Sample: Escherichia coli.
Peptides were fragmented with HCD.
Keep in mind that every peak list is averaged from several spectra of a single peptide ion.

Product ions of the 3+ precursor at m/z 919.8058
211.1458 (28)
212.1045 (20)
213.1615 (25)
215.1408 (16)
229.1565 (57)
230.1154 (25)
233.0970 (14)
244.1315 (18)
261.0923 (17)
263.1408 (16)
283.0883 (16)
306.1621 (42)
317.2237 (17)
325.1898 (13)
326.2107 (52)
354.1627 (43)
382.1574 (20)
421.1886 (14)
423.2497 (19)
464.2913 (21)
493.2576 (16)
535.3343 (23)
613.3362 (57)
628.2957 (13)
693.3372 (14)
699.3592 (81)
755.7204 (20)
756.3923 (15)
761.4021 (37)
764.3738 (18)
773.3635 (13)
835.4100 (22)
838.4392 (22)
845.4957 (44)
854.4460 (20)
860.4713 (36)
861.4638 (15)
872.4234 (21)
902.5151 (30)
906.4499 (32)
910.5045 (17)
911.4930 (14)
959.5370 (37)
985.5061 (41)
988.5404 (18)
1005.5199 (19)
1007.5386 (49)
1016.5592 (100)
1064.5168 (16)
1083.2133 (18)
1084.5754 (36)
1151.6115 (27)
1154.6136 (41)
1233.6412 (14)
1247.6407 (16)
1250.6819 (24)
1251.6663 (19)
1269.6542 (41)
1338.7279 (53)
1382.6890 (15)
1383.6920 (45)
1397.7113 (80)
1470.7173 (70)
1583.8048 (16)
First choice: KN(deam)GVFTDRVGVLSNDFFVNLLDMR - 90%
Mods: deamidation on N2 | Molecular formula: C123H193N33O37S | Calculated mass: 2756.3956 Da | Source protein: Catalase-peroxidase (katG, P13029) | Position in protein: 627-650
Identified fragments: b(2) 244.1315, y(2) 306.1621, y(3) 421.1886, y(6) 761.4021, y(7) 860.4713, y(7) 13C 861.4638, y(8) 1007.5386, y(9) 1154.6136, y(10) 1269.6542, y(11) 1383.6920, y(12) 1470.7173, y(13) 1583.8048